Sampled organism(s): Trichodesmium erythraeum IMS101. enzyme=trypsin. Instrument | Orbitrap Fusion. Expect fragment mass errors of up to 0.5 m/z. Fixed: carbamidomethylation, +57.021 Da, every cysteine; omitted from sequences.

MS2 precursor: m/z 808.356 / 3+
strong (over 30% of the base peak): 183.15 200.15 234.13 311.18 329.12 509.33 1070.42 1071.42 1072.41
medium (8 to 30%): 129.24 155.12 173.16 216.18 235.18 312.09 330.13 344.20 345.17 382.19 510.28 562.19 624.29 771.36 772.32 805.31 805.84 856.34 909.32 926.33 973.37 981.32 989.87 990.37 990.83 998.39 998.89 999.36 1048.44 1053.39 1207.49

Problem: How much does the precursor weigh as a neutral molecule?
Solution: Neutral mass: 2422.046 Da; formula: (m/z − 1.00728) × 3.

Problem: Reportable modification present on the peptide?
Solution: Nope.

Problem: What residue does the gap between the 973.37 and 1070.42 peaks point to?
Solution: Spacing 97.05 -> proline (P), residue mass 97.05.

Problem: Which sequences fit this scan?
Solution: EAQVGNNTSNNSHPSDFDFQSK (confident)

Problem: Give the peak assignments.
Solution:
ion	m/z
a2	173.16
b2-H2O	183.15
y2-H2O	216.18
y2	234.13
b3-H2O	311.18
b3	329.12
y3-H2O	344.20
y3-NH3	345.17
y4	509.33
y4+i	510.28
y5	624.29
y6	771.36
y14(2+)	805.84
y15(2+)	856.34
y8	973.37
y18-NH3(2+) or y18-H2O(2+)	989.87
y18(2+)	998.89
y19(2+)	1048.44
y9-NH3	1053.39
y9	1070.42
y10	1207.49

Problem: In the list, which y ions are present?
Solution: y2, y4, y5, y6, y8, y9, y10, y14, y15, y18 and y19.

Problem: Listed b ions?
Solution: b3.

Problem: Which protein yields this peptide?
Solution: Thylakoid lumen protein (Tery_3424, Q10Z04), residues 59 to 80.